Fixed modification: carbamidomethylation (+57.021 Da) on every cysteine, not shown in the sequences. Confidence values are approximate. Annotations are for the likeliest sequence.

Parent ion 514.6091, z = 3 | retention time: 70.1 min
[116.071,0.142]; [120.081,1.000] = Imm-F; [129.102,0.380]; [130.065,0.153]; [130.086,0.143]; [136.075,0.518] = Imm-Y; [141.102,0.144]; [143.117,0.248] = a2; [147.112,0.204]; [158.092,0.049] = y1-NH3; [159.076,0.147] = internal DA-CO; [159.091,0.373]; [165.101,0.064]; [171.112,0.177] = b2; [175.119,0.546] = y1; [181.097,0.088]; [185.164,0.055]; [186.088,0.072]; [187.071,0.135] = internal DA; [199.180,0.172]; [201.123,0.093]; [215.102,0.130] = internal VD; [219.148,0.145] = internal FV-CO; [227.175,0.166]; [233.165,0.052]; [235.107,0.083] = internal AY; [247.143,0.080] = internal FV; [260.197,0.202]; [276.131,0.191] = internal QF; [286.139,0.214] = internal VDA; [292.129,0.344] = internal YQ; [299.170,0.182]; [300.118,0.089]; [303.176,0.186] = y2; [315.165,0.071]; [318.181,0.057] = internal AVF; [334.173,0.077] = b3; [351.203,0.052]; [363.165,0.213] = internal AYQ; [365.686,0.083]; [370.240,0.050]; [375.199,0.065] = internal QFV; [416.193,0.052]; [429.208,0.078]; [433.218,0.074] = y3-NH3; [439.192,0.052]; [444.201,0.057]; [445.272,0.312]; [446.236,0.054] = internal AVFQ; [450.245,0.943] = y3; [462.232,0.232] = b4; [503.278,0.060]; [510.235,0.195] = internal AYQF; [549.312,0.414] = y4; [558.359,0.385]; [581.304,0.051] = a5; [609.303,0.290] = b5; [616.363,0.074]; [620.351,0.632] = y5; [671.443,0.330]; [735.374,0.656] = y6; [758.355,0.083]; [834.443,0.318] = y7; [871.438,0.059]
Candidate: VAYQFVVDAVFQR
Match confidence: almost certain
Molecular formula: C73H108N18O19; Calculated monoisotopic mass: 1540.8038 Da; Mass error: +1.1 ppm; Bonds covered: 11 of 12; Source protein: Uncharacterized protein (PTTT1_LOCUS22621, A0A8J9X3V9); Observed mass: 1540.805 Da; Order not shown by the fragments: V1-A2

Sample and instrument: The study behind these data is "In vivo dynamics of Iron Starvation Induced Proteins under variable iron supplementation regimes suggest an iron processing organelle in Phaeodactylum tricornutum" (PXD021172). Sample species: Phaeodactylum tricornutum. Recorded for this sample: material: cells. Cleaved with trypsin. These spectra were measured on Q Exactive Plus.